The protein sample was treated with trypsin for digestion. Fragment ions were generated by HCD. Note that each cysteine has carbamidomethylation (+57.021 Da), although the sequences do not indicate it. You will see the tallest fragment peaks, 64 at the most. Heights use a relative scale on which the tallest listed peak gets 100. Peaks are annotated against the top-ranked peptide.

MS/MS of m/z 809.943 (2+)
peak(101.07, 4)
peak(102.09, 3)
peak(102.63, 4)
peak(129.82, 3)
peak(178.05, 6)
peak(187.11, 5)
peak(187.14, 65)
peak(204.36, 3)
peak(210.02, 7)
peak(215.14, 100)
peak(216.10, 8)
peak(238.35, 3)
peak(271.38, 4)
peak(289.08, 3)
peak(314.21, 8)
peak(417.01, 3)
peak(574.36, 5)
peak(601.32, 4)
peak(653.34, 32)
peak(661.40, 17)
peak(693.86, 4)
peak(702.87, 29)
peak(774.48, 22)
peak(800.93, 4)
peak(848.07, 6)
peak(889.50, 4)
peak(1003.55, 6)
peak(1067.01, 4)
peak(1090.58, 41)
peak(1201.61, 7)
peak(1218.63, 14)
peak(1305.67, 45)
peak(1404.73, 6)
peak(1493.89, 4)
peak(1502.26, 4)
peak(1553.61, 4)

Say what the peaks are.
574.36 y5; 661.40 y6 +S; 774.48 y7 +L; 889.50 y8 +D; 1003.55 y9 +N; 1090.58 y10 +S; 1218.63 y11 +Q; 1305.67 y12 +S; 653.34 y12 2+; 1404.73 y13 +V; 702.87 y13 2+; 215.14 b2 +TL; 314.21 b3 +V; 1201.61 y11-NH3; 601.32 y11-NH3 2+; 693.86 y13-H2O 2+; 187.14 a2; 800.93 prec-H2O 2+; 187.11 int(VS); 216.10 int(SQ); 101.07 imm(Q)

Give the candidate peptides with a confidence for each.
TLVSQSNDLSSLRAK, very strong, 99%

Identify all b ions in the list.
b2 and b3.

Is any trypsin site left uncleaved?
No cut occurred after R13, so the count is 1.

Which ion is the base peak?
Identity of m/z 215.14: b2 - the first 2 residues (TL), charge 1+.

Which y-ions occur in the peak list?
y5, y6, y7, y8, y9, y10, y11, y12 and y13.